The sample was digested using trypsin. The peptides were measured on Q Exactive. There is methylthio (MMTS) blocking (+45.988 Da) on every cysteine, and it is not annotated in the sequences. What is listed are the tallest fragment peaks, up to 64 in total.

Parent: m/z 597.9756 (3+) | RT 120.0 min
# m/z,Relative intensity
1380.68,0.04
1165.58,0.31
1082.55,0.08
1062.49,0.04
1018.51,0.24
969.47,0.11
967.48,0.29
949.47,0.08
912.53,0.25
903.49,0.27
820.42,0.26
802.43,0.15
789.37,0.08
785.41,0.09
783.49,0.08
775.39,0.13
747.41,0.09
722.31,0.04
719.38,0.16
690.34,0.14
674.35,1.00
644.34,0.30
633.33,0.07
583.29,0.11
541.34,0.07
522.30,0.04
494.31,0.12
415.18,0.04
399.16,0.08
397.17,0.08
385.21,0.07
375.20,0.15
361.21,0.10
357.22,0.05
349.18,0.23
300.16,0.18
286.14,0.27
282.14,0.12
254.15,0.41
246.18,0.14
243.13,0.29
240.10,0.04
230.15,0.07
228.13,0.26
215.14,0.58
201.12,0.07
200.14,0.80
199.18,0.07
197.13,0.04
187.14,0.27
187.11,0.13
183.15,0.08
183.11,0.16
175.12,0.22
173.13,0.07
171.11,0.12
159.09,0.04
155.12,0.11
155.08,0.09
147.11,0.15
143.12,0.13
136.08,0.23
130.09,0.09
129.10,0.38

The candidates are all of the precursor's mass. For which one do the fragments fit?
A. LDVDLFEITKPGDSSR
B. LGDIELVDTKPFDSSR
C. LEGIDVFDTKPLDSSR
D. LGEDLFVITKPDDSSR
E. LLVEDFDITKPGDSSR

Answer: C

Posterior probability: 0.99
Annotation: y1 at 175.12, a2 at 215.14, b2 at 243.13, b3-18 at 282.14, int(GID) at 286.14, b3 at 300.16, y3 at 349.18, int(GIDV) at 385.21, int(EGID) at 415.18, y10^2 at 583.29, y6 at 674.35, y12^2 at 690.34, y14^2 at 775.39, y7-17 at 785.41, y7 at 802.43, y8 at 903.49, y9 at 1018.51, y10 at 1165.58